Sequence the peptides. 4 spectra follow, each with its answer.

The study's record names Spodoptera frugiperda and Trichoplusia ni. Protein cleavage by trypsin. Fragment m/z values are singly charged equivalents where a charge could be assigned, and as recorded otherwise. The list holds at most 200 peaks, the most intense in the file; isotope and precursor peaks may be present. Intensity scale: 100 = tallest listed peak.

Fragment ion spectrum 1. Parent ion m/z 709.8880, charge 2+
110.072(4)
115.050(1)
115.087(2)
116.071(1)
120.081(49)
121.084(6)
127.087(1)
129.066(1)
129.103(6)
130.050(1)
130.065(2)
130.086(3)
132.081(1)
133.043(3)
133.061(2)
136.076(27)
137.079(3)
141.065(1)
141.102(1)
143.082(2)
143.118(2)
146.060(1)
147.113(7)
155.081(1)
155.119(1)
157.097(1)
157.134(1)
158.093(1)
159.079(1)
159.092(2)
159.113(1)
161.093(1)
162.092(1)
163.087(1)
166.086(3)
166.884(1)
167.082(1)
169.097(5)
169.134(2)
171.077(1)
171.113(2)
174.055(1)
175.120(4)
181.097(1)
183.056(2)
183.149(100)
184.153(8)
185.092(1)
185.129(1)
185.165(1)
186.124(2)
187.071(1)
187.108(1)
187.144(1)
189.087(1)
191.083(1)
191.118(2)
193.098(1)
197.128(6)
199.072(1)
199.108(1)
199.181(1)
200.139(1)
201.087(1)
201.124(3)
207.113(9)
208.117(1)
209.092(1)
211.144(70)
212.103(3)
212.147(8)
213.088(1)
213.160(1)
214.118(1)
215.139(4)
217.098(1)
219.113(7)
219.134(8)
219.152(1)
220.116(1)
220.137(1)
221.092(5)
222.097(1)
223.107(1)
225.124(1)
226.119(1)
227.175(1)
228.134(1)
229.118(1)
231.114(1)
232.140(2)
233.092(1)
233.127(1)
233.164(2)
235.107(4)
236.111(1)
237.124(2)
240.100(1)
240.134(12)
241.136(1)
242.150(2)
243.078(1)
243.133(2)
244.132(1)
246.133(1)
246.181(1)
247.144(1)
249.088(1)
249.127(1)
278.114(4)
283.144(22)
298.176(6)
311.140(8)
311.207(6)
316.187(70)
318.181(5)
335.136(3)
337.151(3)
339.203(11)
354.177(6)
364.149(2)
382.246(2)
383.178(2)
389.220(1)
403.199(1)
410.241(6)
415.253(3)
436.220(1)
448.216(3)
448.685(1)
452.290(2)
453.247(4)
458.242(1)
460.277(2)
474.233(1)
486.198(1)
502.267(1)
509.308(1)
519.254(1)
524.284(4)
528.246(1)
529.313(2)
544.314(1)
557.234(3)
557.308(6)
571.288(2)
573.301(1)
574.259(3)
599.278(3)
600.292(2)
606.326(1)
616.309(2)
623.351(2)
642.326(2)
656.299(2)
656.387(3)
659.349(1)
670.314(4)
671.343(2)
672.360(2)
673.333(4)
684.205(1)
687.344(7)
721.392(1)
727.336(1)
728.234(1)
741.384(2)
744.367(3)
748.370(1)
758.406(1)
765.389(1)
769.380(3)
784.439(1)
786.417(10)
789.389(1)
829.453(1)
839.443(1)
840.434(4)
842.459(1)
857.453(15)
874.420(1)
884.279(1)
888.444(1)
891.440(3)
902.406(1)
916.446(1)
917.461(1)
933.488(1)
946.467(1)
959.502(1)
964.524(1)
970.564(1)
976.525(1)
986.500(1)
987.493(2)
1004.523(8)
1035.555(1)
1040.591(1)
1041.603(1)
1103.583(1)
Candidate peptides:
1. IGYNPAAVAFVPIS: 0.99
Explained intensity: 40%
Order not fixed by the main ion series: I1-G2, Y3-N4, P5-A6, I13-S14
Labelled peaks: 219.134 is y2+, 316.187 is y3+, 415.253 is y4+, 171.113 is b2+, 448.216 is b4+, 616.309 is b6+, 687.344 is b7+, 786.417 is b8+, 857.453 is b9+, 1004.523 is b10+, 1103.583 is b11+, 201.124 is y2-H2O+, 298.176 is y3-H2O+, 544.314 is y5-H2O+, 528.246 is b5-NH3+, 599.278 is b6-NH3+, 670.314 is b7-NH3+, 769.380 is b8-NH3+, 839.443 is b9-H2O+, 840.434 is b9-NH3+, 986.500 is b10-H2O+, 987.493 is b10-NH3+, 143.118 is a2+, 659.349 is a7+, 829.453 is a9+, 976.525 is a10+, 240.134 is PAA internal, 242.150 is AAV internal, 318.181 is VAF internal, 335.136 is GYN internal, 339.203 is PAAV internal, 354.177 is NPAA internal, 389.220 is AVAF internal, 410.241 is PAAVA internal, 557.308 is PAAVAF internal, 120.081 is F immonium, 136.076 is Y immonium, 121.084 is F immonium isotope, 137.079 is Y immonium isotope, 220.137 is y2+ isotope, 241.136 is PAA internal isotope

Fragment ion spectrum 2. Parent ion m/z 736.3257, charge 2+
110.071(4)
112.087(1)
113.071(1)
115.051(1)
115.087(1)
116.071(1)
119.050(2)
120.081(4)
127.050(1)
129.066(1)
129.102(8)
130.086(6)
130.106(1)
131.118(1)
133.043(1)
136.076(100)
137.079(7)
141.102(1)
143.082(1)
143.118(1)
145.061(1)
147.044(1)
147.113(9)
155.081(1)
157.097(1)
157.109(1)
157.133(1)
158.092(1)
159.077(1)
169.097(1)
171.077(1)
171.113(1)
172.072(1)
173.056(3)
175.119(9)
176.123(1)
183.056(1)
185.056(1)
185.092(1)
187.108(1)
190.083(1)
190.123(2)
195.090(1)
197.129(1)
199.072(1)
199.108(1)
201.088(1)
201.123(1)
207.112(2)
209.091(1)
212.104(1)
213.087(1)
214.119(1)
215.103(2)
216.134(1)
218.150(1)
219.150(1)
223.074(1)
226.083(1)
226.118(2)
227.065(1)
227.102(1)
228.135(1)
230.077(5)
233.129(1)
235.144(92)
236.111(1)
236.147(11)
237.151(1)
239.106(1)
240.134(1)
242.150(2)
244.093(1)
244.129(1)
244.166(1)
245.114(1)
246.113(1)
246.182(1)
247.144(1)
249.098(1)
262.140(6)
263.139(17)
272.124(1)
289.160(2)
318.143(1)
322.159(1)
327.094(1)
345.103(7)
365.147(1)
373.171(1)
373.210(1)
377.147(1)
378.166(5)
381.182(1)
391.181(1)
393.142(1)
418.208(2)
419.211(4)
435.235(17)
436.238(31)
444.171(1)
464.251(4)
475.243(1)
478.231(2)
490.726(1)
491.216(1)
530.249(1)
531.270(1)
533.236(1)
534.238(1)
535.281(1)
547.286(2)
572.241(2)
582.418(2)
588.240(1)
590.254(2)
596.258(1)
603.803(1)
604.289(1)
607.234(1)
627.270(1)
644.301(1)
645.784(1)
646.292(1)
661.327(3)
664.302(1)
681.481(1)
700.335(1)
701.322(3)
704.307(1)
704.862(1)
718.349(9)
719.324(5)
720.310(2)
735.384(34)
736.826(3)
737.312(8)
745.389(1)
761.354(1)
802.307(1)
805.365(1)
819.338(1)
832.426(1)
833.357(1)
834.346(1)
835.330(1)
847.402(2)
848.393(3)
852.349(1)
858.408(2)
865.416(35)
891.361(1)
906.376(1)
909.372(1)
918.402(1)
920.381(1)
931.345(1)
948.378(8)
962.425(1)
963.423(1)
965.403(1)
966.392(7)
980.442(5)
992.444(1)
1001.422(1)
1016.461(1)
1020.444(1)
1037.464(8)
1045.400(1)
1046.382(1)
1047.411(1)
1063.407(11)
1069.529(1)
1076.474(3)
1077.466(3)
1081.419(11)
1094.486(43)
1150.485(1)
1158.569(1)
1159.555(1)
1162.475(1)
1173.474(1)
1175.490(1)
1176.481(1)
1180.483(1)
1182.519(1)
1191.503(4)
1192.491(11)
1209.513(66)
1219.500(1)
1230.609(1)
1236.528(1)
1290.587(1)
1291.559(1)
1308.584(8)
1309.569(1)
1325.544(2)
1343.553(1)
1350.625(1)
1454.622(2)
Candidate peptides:
1. YVDGGDFGNREDK: 0.99
Explained intensity: 66%
Order not fixed by the main ion series: none
Labelled peaks: 147.113 is y1+, 262.140 is y2+, 391.181 is y3+, 547.286 is y4+, 661.327 is y5+, 718.349 is y6+, 865.416 is y7+, 980.442 is y8+, 490.726 is y8++, 1037.464 is y9+, 1094.486 is y10+, 1209.513 is y11+, 1308.584 is y12+, 263.139 is b2+, 378.166 is b3+, 607.234 is b6+, 1325.544 is b12+, 129.102 is y1-H2O+, 130.086 is y1-NH3+, 244.129 is y2-H2O+, 245.114 is y2-NH3+, 373.171 is y3-H2O+, 644.301 is y5-NH3+, 700.335 is y6-H2O+, 701.322 is y6-NH3+, 847.402 is y7-H2O+, 848.393 is y7-NH3+, 962.425 is y8-H2O+, 963.423 is y8-NH3+, 1020.444 is y9-NH3+, 1076.474 is y10-H2O+, 1077.466 is y10-NH3+, 1191.503 is y11-H2O+, 596.258 is y11-H2O++, 1291.559 is y12-NH3+, 645.784 is y12-H2O++, 235.144 is a2+, 115.051 is GG internal, 145.061 is DG-CO internal, 172.072 is GN internal, 173.056 is DG internal, 187.108 is VD-CO internal, 215.103 is VD internal, 230.077 is DGG internal, 272.124 is VDG internal, 345.103 is DGGD internal, 377.147 is GGDF internal, 475.243 is FGNR internal, 112.087 is R-NH3 immonium, 120.081 is F immonium, 136.076 is Y immonium, 130.106 is y1-H2O+ isotope, 137.079 is Y immonium isotope, 236.147 is a2+ isotope, 237.151 is a2+ 2nd isotope

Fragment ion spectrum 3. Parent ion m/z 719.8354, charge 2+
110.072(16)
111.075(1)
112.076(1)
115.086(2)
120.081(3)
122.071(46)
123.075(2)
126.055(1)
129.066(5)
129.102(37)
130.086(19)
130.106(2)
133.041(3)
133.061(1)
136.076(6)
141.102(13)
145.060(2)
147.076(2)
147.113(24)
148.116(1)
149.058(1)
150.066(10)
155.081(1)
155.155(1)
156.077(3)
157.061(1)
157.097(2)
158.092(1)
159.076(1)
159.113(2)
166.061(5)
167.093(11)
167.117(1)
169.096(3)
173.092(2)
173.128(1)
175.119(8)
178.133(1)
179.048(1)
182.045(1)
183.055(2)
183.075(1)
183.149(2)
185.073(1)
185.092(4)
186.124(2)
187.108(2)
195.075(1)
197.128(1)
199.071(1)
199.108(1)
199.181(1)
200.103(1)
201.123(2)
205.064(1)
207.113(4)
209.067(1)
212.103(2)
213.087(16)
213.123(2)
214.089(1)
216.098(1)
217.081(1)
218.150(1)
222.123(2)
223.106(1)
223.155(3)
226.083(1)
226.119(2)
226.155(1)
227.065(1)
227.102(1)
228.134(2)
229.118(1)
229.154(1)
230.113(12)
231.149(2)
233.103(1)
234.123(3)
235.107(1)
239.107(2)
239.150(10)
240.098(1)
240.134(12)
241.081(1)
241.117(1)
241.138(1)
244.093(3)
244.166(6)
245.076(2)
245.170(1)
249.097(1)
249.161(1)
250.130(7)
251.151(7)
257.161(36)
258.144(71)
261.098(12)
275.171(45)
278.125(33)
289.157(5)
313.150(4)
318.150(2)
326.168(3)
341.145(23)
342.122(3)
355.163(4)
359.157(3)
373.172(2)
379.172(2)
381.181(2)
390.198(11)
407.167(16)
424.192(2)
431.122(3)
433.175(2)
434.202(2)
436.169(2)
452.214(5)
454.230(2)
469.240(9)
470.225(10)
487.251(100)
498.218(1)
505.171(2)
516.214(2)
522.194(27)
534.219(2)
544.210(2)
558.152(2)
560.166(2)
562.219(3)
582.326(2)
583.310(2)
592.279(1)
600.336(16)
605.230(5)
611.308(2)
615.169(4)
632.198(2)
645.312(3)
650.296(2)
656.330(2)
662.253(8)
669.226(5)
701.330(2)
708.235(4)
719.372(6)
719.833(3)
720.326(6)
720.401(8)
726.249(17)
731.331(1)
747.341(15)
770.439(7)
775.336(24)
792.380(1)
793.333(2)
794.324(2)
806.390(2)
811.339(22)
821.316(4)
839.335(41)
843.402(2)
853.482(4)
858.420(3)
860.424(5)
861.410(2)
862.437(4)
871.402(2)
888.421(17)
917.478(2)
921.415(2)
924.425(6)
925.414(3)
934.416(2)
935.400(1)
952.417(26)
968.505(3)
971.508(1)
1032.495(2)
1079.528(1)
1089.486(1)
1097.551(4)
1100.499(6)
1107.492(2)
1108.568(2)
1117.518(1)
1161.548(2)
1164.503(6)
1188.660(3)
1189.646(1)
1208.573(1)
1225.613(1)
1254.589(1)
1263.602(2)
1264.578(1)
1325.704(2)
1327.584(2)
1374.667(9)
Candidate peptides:
1. (+27.99)-HQEDMGLLPDQK: 0.90
Explained intensity: 51%
Order not fixed by the main ion series: Q2-M5
Labelled peaks: 147.113 is y1+, 275.171 is y2+, 390.198 is y3+, 487.251 is y4+, 600.336 is y5+, 770.439 is y7+, 166.061 is b1+, 669.226 is b5+, 726.249 is b6+, 839.335 is b7+, 952.417 is b8+, 1164.503 is b10+, 129.102 is y1-H2O+, 130.086 is y1-NH3+, 257.161 is y2-H2O+, 258.144 is y2-NH3+, 373.172 is y3-NH3+, 469.240 is y4-H2O+, 470.225 is y4-NH3+, 582.326 is y5-H2O+, 583.310 is y5-NH3+, 708.235 is b6-H2O+, 934.416 is b8-H2O+, 935.400 is b8-NH3+, 811.339 is a7+, 924.425 is a8+, 719.833 is precursor++, 185.092 is PD-CO internal, 213.087 is PD internal, 216.098 is DQ-CO internal, 217.081 is ED-CO internal, 227.065 is ED-H2O internal, 244.093 is DQ internal, 245.076 is ED internal, 341.145 is PDQ internal, 454.230 is LPDQ internal, 110.072 is H immonium, 111.075 is H immonium isotope, 130.106 is y1-H2O+ isotope, 148.116 is y1+ isotope, 214.089 is PD internal isotope

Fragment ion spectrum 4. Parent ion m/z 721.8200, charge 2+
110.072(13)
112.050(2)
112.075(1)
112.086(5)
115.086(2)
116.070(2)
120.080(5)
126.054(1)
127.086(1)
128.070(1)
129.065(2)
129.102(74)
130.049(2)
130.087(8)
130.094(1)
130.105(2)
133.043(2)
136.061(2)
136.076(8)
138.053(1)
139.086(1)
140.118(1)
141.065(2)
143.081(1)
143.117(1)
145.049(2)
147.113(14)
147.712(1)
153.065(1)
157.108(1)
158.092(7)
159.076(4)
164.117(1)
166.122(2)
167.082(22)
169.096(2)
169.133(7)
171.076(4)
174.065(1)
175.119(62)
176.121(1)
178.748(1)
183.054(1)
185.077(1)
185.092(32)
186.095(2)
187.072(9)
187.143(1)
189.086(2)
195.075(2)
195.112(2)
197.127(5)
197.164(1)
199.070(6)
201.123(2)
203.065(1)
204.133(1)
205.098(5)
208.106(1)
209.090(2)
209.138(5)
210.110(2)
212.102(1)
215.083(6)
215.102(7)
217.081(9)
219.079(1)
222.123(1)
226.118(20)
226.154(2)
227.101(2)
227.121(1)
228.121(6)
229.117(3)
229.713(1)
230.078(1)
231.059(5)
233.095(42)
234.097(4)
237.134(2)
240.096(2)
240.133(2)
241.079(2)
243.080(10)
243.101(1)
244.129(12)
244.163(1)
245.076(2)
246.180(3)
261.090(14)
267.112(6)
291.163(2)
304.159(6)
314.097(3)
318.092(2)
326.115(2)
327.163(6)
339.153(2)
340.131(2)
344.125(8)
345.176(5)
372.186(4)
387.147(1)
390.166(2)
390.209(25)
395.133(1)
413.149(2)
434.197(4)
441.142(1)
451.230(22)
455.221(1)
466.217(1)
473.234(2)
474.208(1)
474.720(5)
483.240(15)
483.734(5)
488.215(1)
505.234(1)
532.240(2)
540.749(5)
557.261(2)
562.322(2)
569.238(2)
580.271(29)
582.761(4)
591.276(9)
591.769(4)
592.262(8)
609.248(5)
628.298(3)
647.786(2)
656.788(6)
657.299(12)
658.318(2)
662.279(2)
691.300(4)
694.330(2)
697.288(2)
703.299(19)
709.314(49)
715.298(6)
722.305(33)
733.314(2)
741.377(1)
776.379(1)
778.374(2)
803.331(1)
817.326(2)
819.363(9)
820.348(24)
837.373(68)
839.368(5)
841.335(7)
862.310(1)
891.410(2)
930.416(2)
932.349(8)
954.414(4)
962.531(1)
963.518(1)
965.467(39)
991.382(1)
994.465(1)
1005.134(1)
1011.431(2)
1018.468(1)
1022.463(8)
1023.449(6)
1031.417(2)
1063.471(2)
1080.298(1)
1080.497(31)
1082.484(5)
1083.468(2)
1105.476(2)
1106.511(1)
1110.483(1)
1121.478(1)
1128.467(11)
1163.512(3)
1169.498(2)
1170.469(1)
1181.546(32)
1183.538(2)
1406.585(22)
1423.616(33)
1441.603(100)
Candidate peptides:
1. EMTDKQEEFER selected as M+1: 0.99
Explained intensity: 44%
Order not fixed by the main ion series: none
Labelled peaks: 175.119 is y1+, 304.159 is y2+, 451.230 is y3+, 580.271 is y4+, 709.314 is y5+, 837.373 is y6+, 965.467 is y7+, 483.240 is y7++, 1080.497 is y8+, 540.749 is y8++, 1181.546 is y9+, 591.276 is y9++, 656.788 is y10++, 261.090 is b2+, 733.314 is b6+, 157.108 is y1-H2O+, 158.092 is y1-NH3+, 434.197 is y3-NH3+, 691.300 is y5-H2O+, 819.363 is y6-H2O+, 820.348 is y6-NH3+, 474.720 is y7-NH3++, 1063.471 is y8-NH3+, 532.240 is y8-NH3++, 582.761 is y9-NH3++, 647.786 is y10-H2O++, 243.080 is b2-H2O+, 344.125 is b3-H2O+, 715.298 is b6-H2O+, 233.095 is a2+, 189.086 is TD-CO internal, 199.070 is TD-H2O internal, 217.081 is TD internal, 244.129 is DK internal, 327.163 is TDK-H2O internal, 345.176 is TDK internal, 372.186 is DKQ internal, 473.234 is TDKQ internal, 112.086 is R-NH3 immonium, 120.080 is F immonium, 176.121 is y1+ isotope, 234.097 is a2+ isotope